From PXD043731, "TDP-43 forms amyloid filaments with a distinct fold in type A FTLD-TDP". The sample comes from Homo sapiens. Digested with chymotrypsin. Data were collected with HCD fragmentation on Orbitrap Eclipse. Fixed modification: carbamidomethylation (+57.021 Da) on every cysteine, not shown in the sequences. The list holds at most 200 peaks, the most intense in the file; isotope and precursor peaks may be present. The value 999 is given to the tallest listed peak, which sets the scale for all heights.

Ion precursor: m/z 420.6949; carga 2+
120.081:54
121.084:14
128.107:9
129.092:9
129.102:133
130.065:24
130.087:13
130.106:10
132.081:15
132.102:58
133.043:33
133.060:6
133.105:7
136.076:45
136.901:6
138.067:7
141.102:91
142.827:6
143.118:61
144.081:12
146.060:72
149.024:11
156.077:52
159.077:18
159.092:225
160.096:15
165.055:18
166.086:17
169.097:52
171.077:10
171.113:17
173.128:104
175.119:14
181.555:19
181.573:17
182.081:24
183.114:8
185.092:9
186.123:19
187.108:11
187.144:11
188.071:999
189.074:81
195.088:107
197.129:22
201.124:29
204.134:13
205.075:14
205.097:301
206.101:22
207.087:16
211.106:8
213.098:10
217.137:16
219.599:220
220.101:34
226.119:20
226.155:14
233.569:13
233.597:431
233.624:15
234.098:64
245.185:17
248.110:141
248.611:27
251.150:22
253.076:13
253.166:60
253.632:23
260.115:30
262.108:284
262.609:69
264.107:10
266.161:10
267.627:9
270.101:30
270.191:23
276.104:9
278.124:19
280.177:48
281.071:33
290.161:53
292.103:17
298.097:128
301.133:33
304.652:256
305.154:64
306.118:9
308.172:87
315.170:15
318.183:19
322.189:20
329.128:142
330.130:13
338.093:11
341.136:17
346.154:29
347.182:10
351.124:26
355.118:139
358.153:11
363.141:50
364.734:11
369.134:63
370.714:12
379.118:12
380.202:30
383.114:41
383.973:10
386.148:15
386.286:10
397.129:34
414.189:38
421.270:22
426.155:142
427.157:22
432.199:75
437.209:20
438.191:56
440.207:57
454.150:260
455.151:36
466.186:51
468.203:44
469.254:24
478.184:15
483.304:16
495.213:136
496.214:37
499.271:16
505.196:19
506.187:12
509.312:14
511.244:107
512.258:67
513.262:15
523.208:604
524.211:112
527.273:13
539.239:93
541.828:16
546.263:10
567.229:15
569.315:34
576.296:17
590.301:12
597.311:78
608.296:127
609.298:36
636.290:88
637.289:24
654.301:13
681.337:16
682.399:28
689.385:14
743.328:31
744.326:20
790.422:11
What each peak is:
133.04	imm. C(cam)
141.10	a2+
159.09	imm. W
160.10	imm. W M+1
169.10	b2+
205.10	y1+
206.10	y1+ M+1
233.60	b4++
234.10	b4++ M+1
262.11	b5++
262.61	b5++ M+1
301.13	a3+
308.17	int HGI
318.18	y2+
329.13	b3+
330.13	b3+ M+1
355.12	int CHG
369.13	int ACH
426.16	int ACHG
427.16	int ACHG M+1
438.19	a4+
466.19	b4+
468.20	int CHGI
495.21	a5+
496.21	a5+ M+1
505.20	b5-H2O+
512.26	y4+
513.26	y4+ M+1
523.21	b5+
524.21	b5+ M+1
608.30	a6+
609.30	a6+ M+1
636.29	b6+
637.29	b6+ M+1
743.33	y6+
744.33	y6+ M+1
Rank 1: PACHGIW (confidence 99%)
PTMs: only the fixed ones; Formula: C38H53N11O9S; Matched intensity: 42%; Cleavages seen: 6 of 6; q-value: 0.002; Observed mass: 839.375 Da; Order not fixed by the main ion series: none